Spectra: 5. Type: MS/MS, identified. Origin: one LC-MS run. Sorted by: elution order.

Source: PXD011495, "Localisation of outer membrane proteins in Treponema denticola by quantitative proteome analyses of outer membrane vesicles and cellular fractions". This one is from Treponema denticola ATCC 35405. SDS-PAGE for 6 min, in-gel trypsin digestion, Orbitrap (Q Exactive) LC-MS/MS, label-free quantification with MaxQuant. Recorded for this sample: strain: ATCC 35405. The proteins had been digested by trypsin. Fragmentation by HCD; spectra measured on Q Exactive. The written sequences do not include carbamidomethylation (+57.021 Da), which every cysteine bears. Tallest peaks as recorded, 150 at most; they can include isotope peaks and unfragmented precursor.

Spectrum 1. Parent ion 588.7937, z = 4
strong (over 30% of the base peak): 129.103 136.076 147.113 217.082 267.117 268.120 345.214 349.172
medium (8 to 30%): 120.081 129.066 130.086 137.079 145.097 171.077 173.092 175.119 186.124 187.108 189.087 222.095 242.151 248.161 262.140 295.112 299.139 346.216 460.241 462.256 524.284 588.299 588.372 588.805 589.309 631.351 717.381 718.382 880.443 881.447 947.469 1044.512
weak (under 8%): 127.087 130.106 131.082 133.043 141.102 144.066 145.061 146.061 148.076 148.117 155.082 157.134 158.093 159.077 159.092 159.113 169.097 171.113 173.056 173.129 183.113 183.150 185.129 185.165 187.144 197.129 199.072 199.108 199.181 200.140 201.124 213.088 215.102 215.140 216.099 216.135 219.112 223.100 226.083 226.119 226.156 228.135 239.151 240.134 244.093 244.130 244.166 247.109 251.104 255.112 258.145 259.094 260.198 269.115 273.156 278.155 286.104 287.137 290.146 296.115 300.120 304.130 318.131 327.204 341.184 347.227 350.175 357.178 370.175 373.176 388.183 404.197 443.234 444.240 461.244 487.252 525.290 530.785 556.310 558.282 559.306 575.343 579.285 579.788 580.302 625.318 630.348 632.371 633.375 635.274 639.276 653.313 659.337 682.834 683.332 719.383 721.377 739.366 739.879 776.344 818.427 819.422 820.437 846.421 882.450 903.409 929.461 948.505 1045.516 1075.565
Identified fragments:
y1-H2O 129.103
y1-NH3 130.086
y1-H2O isotope 130.106
y1 147.113
y1 isotope 148.117
a2 189.087
b2-H2O 199.072
internal ASG 216.099
b2 217.082
y2-H2O 244.130
y2 262.140
internal SGK 273.156
b3-H2O 300.120
b3 318.131
y3 349.172
y3 isotope 350.175
internal NEI 357.178
internal SGKD 388.183
y4 462.256
y5 575.343
y11(2+) 625.318
y12(2+) 682.834
y12(2+) isotope 683.332
b8 776.344
y7 818.427
y15(2+) 846.421
y8-H2O 929.461
y8 947.469
y9 1075.565
Best candidate: TDTASGKDVLDSSKENEIISDK, almost certain, 99%
PTMs: none
Theoretical neutral mass: 2351.1340 Da
Share of listed intensity explained: 26%
Precursor neutral mass: 2351.146 Da

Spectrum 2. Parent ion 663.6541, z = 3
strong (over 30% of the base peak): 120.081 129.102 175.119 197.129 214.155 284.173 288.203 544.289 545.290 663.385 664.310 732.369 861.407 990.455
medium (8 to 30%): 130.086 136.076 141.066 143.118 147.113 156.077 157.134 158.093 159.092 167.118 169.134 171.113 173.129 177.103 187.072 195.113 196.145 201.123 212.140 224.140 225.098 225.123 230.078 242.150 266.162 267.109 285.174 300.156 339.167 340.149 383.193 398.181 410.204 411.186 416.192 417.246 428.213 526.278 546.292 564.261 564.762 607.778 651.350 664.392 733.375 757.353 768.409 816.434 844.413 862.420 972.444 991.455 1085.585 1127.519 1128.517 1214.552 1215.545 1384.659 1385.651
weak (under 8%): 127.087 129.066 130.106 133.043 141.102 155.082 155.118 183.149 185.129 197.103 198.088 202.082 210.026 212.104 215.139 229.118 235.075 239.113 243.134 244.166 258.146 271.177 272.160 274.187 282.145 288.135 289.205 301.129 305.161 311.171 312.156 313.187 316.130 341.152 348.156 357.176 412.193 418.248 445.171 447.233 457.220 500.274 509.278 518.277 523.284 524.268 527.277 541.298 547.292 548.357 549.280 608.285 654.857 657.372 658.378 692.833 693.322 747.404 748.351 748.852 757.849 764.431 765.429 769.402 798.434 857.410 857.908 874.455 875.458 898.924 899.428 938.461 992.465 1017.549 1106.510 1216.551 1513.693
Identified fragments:
y1-NH3 158.093
W immonium 159.092
y1 175.119
b2-CH4SO 212.140
internal GLS 258.146
y2-NH3 271.177
internal LEG-H2O 282.145
y2 288.203
y2 isotope 289.205
internal LEG 300.156
y3 417.246
y3 isotope 418.248
internal EEW 445.171
b5-CH4SO 541.298
y8(2+) 564.261
y8(2+) isotope 564.762
y9(2+) 607.778
y9(2+) isotope 608.285
y11(2+) 692.833
y5 732.369
y5 isotope 733.375
y12-H2O(2+) 748.351
y12-H2O(2+) isotope 748.852
y12(2+) 757.353
y12(2+) isotope 757.849
b8-CH4SO 798.434
y14(2+) 857.410
y14(2+) isotope 857.908
y6 861.407
y7-H2O 972.444
y7 990.455
y7 isotope 991.455
y7 2nd isotope 992.465
y8 1127.519
y8 isotope 1128.517
y9 1214.552
y9 isotope 1215.545
y9 2nd isotope 1216.551
y11 1384.659
y11 isotope 1385.651
y12 1513.693
Best candidate: KM[Oxidation]SLEGLSHEEWEELR, almost certain, 99%
PTMs: oxidation on M2
Theoretical neutral mass: 1987.9309 Da
Share of listed intensity explained: 31%
Precursor neutral mass: 1987.940 Da

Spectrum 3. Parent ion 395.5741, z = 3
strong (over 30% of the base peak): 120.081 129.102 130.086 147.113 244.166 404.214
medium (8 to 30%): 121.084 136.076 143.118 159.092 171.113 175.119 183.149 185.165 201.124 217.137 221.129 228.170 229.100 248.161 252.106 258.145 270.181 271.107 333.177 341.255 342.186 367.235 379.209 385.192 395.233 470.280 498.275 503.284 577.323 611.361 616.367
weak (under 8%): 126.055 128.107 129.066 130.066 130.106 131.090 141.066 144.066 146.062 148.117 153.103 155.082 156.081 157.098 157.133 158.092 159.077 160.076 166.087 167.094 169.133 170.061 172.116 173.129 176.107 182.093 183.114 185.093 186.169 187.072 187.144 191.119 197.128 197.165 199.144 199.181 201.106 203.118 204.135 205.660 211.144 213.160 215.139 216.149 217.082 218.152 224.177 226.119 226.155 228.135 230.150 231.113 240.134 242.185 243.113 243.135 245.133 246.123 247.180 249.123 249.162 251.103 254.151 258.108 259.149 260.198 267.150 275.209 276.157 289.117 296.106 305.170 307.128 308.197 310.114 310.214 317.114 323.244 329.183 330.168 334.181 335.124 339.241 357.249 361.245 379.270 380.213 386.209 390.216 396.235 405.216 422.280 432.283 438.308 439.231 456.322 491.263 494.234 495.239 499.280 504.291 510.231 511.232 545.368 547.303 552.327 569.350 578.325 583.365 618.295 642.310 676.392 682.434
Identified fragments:
y1-H2O 129.102
y2-NH3(2+) 130.066
y1-NH3 130.086
y1-H2O isotope 130.106
y1-NH3 isotope 131.090
y1 147.113
y1 isotope 148.117
y3(2+) 167.094
b2-NH3 211.144
internal VAG 228.135
b2 228.170
internal AGE 258.108
y2-H2O 258.145
y2-H2O isotope 259.149
y2 276.157
b3-H2O 323.244
y3 333.177
y3 isotope 334.181
internal KIP 339.241
b3 341.255
internal IPM 342.186
y4-H2O 386.209
y4 404.214
y4 isotope 405.216
b4 438.308
internal KIPM 470.280
y5 503.284
y5 isotope 504.291
b5-NH3 552.327
b5 569.350
y6 616.367
b6 682.434
Best candidate: VKIPMLVAGEK, almost certain, 99%
PTMs: none
Theoretical neutral mass: 1183.6999 Da
Share of listed intensity explained: 36%
Precursor neutral mass: 1183.700 Da

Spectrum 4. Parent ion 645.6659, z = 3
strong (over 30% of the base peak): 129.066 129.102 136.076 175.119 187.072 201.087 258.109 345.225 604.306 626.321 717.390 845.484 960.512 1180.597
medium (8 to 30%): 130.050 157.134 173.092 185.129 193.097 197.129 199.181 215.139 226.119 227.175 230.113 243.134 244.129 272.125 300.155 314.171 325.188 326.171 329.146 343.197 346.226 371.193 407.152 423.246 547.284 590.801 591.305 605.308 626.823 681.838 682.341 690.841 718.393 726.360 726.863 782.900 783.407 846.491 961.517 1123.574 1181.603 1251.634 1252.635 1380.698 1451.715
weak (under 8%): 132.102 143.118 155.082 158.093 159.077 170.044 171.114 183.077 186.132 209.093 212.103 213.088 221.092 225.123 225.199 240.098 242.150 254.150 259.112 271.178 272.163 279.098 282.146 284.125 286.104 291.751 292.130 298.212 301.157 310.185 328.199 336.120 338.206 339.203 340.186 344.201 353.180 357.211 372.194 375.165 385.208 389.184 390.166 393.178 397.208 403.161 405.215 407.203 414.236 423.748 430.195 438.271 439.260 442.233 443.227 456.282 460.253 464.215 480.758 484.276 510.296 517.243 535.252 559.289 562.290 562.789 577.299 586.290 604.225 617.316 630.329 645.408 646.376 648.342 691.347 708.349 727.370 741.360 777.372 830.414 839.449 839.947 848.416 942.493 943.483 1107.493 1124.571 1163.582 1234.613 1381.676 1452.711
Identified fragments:
b2 129.066
Y immonium 136.076
internal LG-CO 143.118
internal LA-CO 157.134
y1-NH3 158.093
internal GE-CO 159.077
internal LG 171.114
internal AE-CO 173.092
y1 175.119
internal AE-H2O 183.077
internal LA 185.129
internal LA isotope 186.132
internal GE 187.072
internal GY-CO 193.097
internal LL-CO 199.181
internal AE 201.087
internal EL-CO 215.139
internal GY 221.092
internal EL-H2O 225.123
internal LL 227.175
a3 230.113
b3-H2O 240.098
internal EL 243.134
internal DK 244.129
b3 258.109
b3 isotope 259.112
y2-NH3 271.178
internal AEA 272.125
internal YD 279.098
internal GEL-H2O 282.146
internal AGY 292.130
internal LLA 298.212
internal GEL 300.155
internal GEL isotope 301.157
internal LAE 314.171
y3-NH3 328.199
internal AEAG 329.146
internal GYD 336.120
a4 343.197
a4 isotope 344.201
y3 345.225
y3 isotope 346.226
b4-H2O 353.180
internal DKL 357.211
b4 371.193
b4 isotope 372.194
internal LAEA 385.208
internal DKLG 414.236
y8(2+) 423.246
y8(2+) isotope 423.748
y4-NH3 443.227
a5 456.282
y4 460.253
internal GYDK 464.215
y9(2+) 480.758
b5 484.276
y5 547.284
y10(2+) 562.290
y10(2+) isotope 562.789
y6-H2O 586.290
y11(2+) 590.801
y11(2+) isotope 591.305
y6 604.306
y6 isotope 605.308
y12-H2O(2+) 617.316
y12(2+) 626.321
y12(2+) isotope 626.823
y13-H2O(2+) 681.838
y13-H2O(2+) isotope 682.341
y13(2+) 690.841
y13(2+) isotope 691.347
y7 717.390
y7 isotope 718.393
y14(2+) 726.360
y14(2+) isotope 726.863
y14(2+) 2nd isotope 727.370
y15(2+) 782.900
y15(2+) isotope 783.407
y16(2+) 839.449
y16(2+) isotope 839.947
y8 845.484
y8 isotope 846.491
y9-H2O 942.493
y9-NH3 943.483
y9 960.512
y9 isotope 961.517
y10 1123.574
y10 isotope 1124.571
y11 1180.597
y11 isotope 1181.603
y12-NH3 1234.613
y12 1251.634
y12 isotope 1252.635
y14 1451.715
y14 isotope 1452.711
Best candidate: AGELLAEAGYDKLGSDGIR, almost certain, 99%
PTMs: none
Theoretical neutral mass: 1933.9745 Da
Share of listed intensity explained: 85%
Precursor neutral mass: 1933.976 Da

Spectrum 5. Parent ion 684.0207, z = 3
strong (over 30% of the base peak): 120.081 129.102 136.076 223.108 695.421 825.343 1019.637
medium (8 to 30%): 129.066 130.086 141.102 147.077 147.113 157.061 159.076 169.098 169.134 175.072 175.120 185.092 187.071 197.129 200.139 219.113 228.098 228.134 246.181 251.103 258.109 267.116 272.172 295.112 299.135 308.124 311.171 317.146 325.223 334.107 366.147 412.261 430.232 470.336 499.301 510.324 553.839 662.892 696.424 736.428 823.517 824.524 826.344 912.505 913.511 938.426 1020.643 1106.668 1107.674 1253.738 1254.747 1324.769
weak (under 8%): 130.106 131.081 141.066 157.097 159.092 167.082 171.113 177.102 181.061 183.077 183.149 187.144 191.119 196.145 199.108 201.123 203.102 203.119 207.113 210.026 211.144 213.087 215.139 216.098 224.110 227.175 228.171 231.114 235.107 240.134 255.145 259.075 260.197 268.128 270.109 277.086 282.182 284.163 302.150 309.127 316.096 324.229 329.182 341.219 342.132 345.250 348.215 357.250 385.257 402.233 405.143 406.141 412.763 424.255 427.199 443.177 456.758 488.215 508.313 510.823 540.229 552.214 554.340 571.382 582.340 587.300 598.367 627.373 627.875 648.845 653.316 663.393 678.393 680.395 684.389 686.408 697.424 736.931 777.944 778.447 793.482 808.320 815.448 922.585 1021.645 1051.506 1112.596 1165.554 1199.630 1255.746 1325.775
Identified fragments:
F immonium 120.081
a2 147.077
b2-H2O 157.061
b2 175.072
y1 175.120
internal SAG 216.098
b3-H2O 228.098
y2-NH3 255.145
internal AGE 258.109
y2 272.172
internal SPV 284.163
internal PVN 311.171
internal GEM[Oxidation]-H2O 316.096
internal PVK 325.223
internal GEM[Oxidation] 334.107
y6(2+) 348.215
internal M[Oxidation]FA 366.147
y3 385.257
internal AGEM[Oxidation] 405.143
y7(2+) 412.261
y7(2+) isotope 412.763
internal PVNL 424.255
y4 499.301
y9(2+) 510.324
y9(2+) isotope 510.823
y10(2+) 553.839
y10(2+) isotope 554.340
y5 598.367
y11(2+) 627.373
y11(2+) isotope 627.875
y12(2+) 662.892
y12(2+) isotope 663.393
y6-NH3 678.393
y6 695.421
y6 isotope 696.424
y6 2nd isotope 697.424
y13(2+) 736.428
y13(2+) isotope 736.931
y7 823.517
y7 isotope 824.524
y8 922.585
y9 1019.637
y9 isotope 1020.643
y9 2nd isotope 1021.645
y10 1106.668
y10 isotope 1107.674
y11 1253.738
y11 isotope 1254.747
y11 2nd isotope 1255.746
y12 1324.769
y12 isotope 1325.775
Best candidate: SSAGEM[Oxidation]FAFSPVKPVNLPR, almost certain, 99%
PTMs: oxidation on M6
Theoretical neutral mass: 2049.0353 Da
Share of listed intensity explained: 43%
Precursor neutral mass: 2049.040 Da